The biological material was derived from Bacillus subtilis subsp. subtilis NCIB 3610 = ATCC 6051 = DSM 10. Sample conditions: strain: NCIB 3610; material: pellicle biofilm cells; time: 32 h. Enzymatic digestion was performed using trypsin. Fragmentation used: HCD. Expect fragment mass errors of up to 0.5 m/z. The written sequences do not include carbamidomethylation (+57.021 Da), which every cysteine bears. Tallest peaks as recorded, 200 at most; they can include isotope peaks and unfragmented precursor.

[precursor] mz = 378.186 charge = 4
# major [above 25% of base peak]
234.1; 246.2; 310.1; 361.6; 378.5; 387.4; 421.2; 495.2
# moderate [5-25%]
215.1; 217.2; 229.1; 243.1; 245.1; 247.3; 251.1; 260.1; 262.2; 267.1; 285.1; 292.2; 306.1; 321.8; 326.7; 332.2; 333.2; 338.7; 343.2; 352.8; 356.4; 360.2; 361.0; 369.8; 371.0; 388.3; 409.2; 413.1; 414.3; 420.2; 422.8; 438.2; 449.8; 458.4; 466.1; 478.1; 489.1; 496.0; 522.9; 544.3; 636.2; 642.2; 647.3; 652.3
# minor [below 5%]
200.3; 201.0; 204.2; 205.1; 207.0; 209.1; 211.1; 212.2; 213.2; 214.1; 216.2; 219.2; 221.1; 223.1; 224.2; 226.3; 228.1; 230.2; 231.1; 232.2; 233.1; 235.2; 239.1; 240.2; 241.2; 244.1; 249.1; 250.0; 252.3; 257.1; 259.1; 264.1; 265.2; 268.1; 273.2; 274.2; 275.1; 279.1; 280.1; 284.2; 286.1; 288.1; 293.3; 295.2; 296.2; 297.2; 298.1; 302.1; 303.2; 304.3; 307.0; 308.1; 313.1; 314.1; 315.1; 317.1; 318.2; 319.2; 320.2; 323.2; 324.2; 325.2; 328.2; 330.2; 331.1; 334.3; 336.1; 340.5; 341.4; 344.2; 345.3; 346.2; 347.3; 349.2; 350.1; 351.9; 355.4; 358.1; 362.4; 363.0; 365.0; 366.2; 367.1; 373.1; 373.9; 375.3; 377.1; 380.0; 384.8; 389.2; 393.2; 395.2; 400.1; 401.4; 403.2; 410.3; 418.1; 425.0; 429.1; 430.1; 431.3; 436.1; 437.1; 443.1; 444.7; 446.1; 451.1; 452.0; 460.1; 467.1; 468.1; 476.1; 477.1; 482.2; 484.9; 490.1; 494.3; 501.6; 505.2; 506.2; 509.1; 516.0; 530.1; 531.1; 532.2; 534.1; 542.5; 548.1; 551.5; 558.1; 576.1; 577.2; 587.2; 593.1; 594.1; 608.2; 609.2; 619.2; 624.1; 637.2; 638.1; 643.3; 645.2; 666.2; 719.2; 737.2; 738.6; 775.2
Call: HEQGAIHAAEGYAR (99%)
Modifications: none
Formula: C64H96N22O21
Calculated monoisotopic mass: 1508.7120 Da
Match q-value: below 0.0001
From protein: Acetolactate synthase large subunit (ilvB, P37251)
Protein positions: 63-76
Observed mass: 1508.715 Da
Residues whose order the peaks leave open: H1-E2, G4-A5, A9-E10, A13-R14
Matched peaks:
246.2  y2
262.2  b5²⁺
267.1  b2
387.4  b7²⁺
395.2  b3
409.2  y3
410.3  y3 13C
422.8  b8²⁺
438.2  y8²⁺
458.4  b9²⁺ or y13³⁺
466.1  y4
467.1  y4 13C
522.9  b10²⁺
636.2  b6
637.2  b6 13C